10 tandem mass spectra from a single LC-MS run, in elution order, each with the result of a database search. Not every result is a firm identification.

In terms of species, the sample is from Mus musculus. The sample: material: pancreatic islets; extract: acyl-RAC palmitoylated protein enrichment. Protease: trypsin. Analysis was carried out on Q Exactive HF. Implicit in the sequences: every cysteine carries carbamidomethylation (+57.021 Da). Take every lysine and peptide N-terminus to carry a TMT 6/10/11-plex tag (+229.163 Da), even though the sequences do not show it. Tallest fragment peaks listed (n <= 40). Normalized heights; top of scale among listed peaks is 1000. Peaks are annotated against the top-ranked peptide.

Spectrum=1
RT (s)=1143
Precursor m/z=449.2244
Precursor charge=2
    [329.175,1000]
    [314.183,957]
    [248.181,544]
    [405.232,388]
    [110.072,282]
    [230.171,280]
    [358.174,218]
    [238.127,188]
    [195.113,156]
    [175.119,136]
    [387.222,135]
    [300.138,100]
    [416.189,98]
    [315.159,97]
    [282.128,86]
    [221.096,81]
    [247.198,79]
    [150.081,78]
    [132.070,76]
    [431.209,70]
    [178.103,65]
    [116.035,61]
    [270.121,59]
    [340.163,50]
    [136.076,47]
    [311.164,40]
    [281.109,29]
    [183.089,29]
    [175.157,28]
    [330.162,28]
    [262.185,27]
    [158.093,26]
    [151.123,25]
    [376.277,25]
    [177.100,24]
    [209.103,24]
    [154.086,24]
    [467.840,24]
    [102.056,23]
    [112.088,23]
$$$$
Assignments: nothing assigned
Candidates: unknown

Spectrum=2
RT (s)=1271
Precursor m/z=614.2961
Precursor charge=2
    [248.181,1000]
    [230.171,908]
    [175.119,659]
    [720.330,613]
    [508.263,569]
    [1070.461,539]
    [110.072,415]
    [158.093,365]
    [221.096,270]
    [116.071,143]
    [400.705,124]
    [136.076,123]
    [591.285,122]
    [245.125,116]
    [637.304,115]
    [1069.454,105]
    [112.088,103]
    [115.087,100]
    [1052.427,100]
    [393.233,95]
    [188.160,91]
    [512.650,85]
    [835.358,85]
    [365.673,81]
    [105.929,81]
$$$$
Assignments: 112.088 -> immonium R-NH3; 136.076 -> immonium Y; 158.093 -> y1-NH3; 175.119 -> y1; 230.171 -> intact tag; 245.125 -> y2-NH3; 393.233 -> b1; 508.263 -> b2; 591.285 -> y6; 637.304 -> b3; 720.330 -> y7; 835.358 -> y8
Candidates:
1) YDEQGSGSR (75%)

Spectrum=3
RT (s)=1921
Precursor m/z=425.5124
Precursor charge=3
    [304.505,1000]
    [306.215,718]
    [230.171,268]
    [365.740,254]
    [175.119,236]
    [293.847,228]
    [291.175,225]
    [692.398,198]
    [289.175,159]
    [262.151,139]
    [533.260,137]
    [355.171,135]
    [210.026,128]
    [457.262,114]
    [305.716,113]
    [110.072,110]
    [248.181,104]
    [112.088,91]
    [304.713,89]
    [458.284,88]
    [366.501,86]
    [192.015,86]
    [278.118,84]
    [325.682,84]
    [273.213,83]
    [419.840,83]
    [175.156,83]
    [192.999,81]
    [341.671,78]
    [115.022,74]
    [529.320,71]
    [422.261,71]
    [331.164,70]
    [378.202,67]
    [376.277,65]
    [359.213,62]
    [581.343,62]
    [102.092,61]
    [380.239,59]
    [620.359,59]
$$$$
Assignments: nothing assigned
Candidates: no confident match

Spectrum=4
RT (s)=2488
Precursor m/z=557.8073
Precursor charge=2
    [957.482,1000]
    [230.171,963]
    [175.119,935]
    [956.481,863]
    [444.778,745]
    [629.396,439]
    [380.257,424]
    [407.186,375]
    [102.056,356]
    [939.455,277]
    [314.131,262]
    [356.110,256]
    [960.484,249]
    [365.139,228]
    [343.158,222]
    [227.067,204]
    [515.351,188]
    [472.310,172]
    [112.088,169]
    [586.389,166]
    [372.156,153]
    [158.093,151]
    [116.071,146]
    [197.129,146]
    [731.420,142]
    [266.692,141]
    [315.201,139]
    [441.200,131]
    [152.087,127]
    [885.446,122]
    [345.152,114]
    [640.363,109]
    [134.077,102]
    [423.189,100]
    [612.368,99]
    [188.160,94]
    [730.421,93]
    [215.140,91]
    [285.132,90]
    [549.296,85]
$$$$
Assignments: nothing assigned
Candidates: no confident match

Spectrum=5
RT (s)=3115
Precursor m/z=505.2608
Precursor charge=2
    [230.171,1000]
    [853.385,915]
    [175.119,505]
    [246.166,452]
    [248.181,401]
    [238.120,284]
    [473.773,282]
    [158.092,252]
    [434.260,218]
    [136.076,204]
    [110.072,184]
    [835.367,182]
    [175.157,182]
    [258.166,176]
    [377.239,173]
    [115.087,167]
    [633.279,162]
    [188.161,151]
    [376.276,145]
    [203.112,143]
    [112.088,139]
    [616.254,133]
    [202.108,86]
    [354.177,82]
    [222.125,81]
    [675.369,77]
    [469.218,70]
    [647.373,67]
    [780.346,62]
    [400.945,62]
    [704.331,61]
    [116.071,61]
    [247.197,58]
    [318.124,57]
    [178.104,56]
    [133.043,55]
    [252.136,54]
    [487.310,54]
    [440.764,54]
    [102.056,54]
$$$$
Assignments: 112.088 -> immonium R-NH3; 133.043 -> immonium C(cam); 158.092 -> y1-NH3; 175.119 -> y1; 230.171 -> intact tag; 318.124 -> y2-NH3; 377.239 -> b1; 434.260 -> b2; 616.254 -> y6-NH3; 633.279 -> y6; 647.373 -> a5; 675.369 -> b5
Candidates:
1) FGPGSCR (55%)

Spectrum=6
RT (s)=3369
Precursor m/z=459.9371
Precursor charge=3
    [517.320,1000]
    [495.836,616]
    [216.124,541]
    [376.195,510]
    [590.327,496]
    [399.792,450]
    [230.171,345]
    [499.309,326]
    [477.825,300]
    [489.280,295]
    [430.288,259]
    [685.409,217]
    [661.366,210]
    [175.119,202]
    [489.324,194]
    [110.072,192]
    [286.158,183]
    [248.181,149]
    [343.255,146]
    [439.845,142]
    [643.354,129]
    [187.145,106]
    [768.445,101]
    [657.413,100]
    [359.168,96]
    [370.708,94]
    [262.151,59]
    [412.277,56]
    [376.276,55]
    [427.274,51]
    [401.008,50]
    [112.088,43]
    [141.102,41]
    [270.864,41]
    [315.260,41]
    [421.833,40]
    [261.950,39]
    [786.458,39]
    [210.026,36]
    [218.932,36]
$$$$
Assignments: nothing assigned
Candidates: no peptide assigned

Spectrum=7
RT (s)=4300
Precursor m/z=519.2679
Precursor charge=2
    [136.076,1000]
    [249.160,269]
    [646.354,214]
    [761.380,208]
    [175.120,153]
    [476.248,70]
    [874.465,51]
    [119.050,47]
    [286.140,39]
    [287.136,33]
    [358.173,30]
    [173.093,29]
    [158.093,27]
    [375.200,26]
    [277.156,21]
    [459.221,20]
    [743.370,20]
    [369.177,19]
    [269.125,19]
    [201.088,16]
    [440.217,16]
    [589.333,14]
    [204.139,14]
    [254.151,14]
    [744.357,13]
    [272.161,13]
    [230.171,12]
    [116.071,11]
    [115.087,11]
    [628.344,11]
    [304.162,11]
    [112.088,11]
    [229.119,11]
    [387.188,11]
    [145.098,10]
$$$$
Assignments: nothing assigned
Candidates: unidentified

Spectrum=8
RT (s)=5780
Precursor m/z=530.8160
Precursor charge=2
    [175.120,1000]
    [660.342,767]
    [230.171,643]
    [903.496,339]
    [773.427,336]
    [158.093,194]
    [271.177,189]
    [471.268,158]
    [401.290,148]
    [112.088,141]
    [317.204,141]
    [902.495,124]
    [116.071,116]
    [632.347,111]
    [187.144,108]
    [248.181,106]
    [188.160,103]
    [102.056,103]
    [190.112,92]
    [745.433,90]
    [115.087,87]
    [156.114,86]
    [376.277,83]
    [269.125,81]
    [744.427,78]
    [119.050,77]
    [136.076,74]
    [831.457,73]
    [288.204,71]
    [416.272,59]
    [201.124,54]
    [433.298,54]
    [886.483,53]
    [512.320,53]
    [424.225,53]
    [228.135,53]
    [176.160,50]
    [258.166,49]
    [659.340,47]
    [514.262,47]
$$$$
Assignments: 102.056 -> immonium E; 112.088 -> immonium R-NH3; 158.093 -> y1-NH3; 175.120 -> y1; 230.171 -> intact tag; 271.177 -> y2-NH3; 288.204 -> y2; 317.204 -> b1; 401.290 -> y3; 416.272 -> b2; 512.320 -> y4-H2O; 632.347 -> a4; 660.342 -> b4; 744.427 -> y6; 745.433 -> a5; 773.427 -> b5
Candidates:
1) SVDEIIR (65%)

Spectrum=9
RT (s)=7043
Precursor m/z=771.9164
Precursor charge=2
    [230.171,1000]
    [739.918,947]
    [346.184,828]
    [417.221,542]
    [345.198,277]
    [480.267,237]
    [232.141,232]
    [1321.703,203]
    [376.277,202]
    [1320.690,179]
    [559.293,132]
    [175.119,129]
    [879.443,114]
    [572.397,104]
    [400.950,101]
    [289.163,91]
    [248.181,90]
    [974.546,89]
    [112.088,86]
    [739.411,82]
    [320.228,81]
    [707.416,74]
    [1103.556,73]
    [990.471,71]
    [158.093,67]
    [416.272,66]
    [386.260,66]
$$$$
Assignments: nothing assigned
Candidates: not identified

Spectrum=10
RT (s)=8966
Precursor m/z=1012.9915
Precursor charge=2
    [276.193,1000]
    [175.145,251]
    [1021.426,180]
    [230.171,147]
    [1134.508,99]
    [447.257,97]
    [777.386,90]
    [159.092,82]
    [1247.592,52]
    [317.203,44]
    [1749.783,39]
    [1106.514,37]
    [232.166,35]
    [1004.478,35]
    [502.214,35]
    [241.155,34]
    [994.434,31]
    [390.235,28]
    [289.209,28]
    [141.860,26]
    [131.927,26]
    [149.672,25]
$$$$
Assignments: nothing assigned
Candidates: no reliable match